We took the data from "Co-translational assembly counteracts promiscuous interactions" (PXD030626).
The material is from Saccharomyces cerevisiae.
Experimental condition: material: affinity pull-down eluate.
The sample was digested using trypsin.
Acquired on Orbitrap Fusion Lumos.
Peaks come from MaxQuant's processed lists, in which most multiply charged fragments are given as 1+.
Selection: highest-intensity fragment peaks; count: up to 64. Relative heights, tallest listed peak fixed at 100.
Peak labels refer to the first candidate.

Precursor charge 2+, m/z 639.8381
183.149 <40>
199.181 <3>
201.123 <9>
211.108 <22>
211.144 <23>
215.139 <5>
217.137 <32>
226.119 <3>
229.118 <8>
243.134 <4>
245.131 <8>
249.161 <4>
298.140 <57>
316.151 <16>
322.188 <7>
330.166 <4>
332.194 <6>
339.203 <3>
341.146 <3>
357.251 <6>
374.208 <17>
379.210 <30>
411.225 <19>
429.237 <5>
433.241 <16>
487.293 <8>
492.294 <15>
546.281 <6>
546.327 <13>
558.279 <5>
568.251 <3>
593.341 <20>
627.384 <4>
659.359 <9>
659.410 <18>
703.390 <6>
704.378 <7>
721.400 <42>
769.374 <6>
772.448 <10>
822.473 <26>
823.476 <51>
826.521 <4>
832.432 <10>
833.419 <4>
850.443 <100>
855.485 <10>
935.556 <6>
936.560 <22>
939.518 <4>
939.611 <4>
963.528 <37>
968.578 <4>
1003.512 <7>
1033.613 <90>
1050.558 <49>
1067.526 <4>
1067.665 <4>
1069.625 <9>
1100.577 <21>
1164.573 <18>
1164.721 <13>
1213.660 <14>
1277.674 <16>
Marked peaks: 322.188 -> y2, 379.210 -> y3, 492.294 -> y4, 593.341 -> y5, 721.400 -> y6, 850.443 -> y7, 963.528 -> y8, 1050.558 -> y9, 229.118 -> b2, 316.151 -> b3, 429.237 -> b4, 558.279 -> b5, 703.390 -> y6-H2O, 704.378 -> y6-NH3, 832.432 -> y7-H2O, 833.419 -> y7-NH3, 211.108 -> b2-H2O, 298.140 -> b3-H2O, 411.225 -> b4-H2O, 769.374 -> b7-H2O, 201.123 -> a2, 215.139 -> internal-TL, 243.134 -> internal-LE, 330.166 -> internal-SLE
Suggested sequence: (+42.01)-SVSLEQTLGFR - 99%
Modifications: acetylation on the N-terminus
Error: +0.1 ppm
Bonds covered: 8 of 10
From protein: Protein LSM12 (LSM12, P38828)
Position in protein: 2-12
Organism: Saccharomyces cerevisiae
Neutral mass: 1277.662 Da